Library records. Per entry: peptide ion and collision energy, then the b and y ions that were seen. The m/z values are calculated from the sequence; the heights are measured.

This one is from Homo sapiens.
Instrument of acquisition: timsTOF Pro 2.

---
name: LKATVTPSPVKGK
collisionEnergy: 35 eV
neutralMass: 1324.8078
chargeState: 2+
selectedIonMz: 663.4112
peaks:
  1013.60: 100  # y10
  813.48: 81  # y8
  1084.64: 57  # y11
  242.19: 53  # b2
  895.52: 46  # b9
  994.59: 46  # b10
  712.44: 41  # y7
  912.55: 41  # y9
  313.22: 40  # b3
  332.23: 38  # y3
  615.38: 38  # y6
  614.39: 37  # b6
  414.27: 34  # b4
  513.34: 34  # b5
  528.35: 28  # y5
  1122.69: 24  # b11

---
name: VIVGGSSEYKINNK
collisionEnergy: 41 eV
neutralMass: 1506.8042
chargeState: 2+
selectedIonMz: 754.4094
peaks:
  616.38: 100  # y5
  1139.57: 69  # y10
  995.52: 66  # y8
  488.28: 64  # y4
  369.25: 63  # b4
  375.20: 60  # y3
  729.38: 58  # b8
  213.16: 54  # b2
  513.30: 54  # b6
  779.44: 53  # y6
  1247.66: 50  # b12
  600.34: 48  # b7
  1196.59: 47  # y11
  1295.66: 45  # y12
  908.48: 27  # y7
  1133.62: 24  # b11
  1082.55: 22  # y9

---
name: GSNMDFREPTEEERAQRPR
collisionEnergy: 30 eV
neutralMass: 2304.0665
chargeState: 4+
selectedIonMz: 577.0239
peaks:
  585.80: 100  # y9++
  636.33: 92  # y10++
  456.76: 87  # y7++
  652.24: 86  # b6
  272.17: 78  # y2
  684.85: 74  # y11++
  390.14: 73  # b4
  749.37: 51  # y12++
  937.38: 41  # b8
  808.34: 41  # b7

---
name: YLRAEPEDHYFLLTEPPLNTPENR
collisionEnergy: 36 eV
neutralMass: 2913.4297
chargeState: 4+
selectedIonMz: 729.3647
peaks:
  519.27: 100  # y9++
  711.33: 44  # b11++
  418.20: 34  # y3
  767.87: 33  # b12++
  1028.51: 32  # y17++
  1093.05: 32  # b18++
  730.35: 31  # y6
  1111.52: 28  # b9
  874.94: 26  # b14++
  1093.03: 26  # y18++
  515.26: 25  # y4
  730.39: 25  # b6
  820.94: 25  # y14++
  974.46: 24  # b8
  987.98: 23  # b16++
  940.48: 22  # y8
  939.46: 21  # b15++
  556.26: 21  # b9++
  487.73: 20  # b8++
  616.30: 19  # y5
  289.16: 19  # y2
  637.79: 18  # b10++
  1036.51: 18  # b17++
  504.29: 18  # b4
  470.75: 17  # y8++
  824.41: 16  # b13++
  583.79: 15  # y10++
  843.43: 14  # y7
  1267.63: 14  # y11
  902.47: 14  # y15++
  1421.65: 13  # b11
  859.43: 13  # b7
  633.34: 11  # b5
  1037.54: 10  # y9
  634.32: 9  # y11++
  1166.58: 8  # y10
  1274.58: 6  # b10